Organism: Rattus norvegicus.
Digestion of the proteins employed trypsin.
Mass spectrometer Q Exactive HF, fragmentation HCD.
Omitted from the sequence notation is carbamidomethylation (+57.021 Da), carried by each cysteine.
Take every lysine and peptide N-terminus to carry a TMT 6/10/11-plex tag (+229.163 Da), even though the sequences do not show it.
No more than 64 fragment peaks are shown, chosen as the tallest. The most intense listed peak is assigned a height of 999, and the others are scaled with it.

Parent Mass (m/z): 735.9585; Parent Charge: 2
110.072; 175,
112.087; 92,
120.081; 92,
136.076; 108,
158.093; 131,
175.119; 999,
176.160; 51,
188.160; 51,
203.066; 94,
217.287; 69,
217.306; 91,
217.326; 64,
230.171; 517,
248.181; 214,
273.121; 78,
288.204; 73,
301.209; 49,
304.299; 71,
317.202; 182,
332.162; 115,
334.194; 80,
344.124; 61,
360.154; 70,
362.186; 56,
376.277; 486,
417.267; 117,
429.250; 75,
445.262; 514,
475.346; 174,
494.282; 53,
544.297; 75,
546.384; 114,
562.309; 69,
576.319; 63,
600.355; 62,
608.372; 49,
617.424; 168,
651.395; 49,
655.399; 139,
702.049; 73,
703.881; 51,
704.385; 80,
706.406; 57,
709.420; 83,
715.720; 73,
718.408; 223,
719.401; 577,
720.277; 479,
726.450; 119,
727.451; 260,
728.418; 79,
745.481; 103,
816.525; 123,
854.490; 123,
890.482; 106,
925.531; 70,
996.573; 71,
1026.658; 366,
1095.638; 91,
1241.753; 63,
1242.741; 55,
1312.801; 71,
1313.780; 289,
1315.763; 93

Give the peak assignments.
- 230.171: whole tag
- 445.262: b2
- 376.277: y1
- 1026.658: y8
- 727.451: prec-NH3(2+)
- 317.202: b1
- 475.346: y2
- 617.424: y4
- 655.399: b4
- 854.490: b6
- 816.525: y6
- 417.267: a2
- 546.384: y3
- 745.481: y5
- 1095.638: b9
- 709.420: b5-NH3
- 996.573: b8
- 925.531: b7

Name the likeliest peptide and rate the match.
SQPLAQAAVK
Conf.: high